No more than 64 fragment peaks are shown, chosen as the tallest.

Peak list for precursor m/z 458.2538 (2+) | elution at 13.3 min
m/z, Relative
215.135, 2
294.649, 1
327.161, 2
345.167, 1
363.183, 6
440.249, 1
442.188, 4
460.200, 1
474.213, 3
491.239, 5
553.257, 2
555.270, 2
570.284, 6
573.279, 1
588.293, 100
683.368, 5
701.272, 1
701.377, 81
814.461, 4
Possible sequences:
* TIIPQTDK (prob. 0.99)
Molecular formula: C40H70N10O14; Bond coverage: 5 of 7; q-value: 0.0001; Stretches of unproven order: T6-K8
Assignments: 215.14 [b2], 294.65 [y5^2], 327.16 [int(PQT)], 345.17 [y3-H2O], 363.18 [y3], 442.19 [int(PQTD)], 474.21 [y4-NH3], 491.24 [y4], 570.28 [y5-H2O], 588.29 [y5], 683.37 [y6-H2O], 701.38 [y6], 814.46 [y7]

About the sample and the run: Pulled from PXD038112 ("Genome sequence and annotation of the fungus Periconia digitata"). Species of origin: Periconia digitata. The peptides come from proteins digested with trypsin. Recorded on timsTOF Pro.